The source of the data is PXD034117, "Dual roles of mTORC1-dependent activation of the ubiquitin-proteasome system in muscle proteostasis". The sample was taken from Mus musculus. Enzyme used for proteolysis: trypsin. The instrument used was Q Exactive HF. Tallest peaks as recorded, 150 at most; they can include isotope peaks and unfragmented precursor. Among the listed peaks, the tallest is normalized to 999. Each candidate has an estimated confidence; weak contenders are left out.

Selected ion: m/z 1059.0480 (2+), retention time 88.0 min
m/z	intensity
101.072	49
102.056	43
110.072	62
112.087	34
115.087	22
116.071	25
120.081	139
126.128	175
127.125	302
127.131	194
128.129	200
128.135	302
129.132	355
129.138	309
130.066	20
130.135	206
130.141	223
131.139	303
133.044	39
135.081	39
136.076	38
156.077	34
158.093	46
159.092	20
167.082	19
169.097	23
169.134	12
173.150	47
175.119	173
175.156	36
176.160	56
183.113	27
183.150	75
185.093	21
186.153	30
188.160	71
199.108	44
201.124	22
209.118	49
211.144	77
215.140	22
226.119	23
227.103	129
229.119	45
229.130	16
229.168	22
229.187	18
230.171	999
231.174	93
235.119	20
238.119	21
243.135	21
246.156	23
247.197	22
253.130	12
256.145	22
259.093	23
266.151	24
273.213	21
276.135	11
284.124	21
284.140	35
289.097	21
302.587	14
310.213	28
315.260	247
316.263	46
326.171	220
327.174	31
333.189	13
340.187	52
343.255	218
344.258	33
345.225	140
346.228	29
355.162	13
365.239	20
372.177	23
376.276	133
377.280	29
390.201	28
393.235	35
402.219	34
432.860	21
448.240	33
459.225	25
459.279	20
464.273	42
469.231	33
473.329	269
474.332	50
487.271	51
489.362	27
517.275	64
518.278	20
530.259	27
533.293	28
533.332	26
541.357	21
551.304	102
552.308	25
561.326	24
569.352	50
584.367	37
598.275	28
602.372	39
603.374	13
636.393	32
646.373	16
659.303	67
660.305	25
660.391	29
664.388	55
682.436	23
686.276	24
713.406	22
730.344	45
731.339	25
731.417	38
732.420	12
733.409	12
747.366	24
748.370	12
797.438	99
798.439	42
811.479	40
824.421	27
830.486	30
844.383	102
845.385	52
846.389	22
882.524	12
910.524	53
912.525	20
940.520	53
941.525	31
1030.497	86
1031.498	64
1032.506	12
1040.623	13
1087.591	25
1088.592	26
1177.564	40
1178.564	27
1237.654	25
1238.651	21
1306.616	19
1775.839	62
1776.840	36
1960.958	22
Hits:
- (tmt)-LPELEEFPWTEGDVAR: almost certain
Mass error: +6.4 ppm | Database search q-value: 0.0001 | Protein match: Ankyrin repeat and BTB/POZ domain-containing protein 2 (Abtb2, Q7TQI7) | Protein positions: 91-106 | Species: Mus musculus | Observed mass: 2116.081 Da
Fragment assignments: y1+ 175.12, y2+ 246.16, y3+ 345.23, y5+ 517.28, y7+ 747.37, y9+ 1030.50, y10+ 1177.56, y11+ 1306.62, b1+ 343.26, b3+ 569.35, b4+ 682.44, b5+ 811.48, b6+ 940.52, b7+ 1087.59, y1-NH3+ 158.09, y2-NH3+ 229.13, y7-NH3+ 730.34, a1+ 315.26, a3+ 541.36, a6+ 912.53, PEL internal 340.19, ELE internal 372.18, PELE internal 469.23, PELEE internal 598.28, PWTEGD internal 686.28, immonium E 102.06, immonium R-NH3 112.09, immonium F 120.08, immonium W 159.09, intact tag 230.17, reporter 126.13, reporter 127.13, reporter 127.13, reporter 128.13, reporter 128.14, reporter 129.13, reporter 129.14, reporter 130.14, reporter 130.14, reporter 131.14, intact tag iso1 231.17, a1+ iso1 316.26, b1+ iso1 344.26, y3+ iso1 346.23, y5+ iso1 518.28, y7+ iso1 748.37, b6+ iso1 941.53, y9+ iso1 1031.50, y9+ iso2 1032.51, b7+ iso1 1088.59, y10+ iso1 1178.56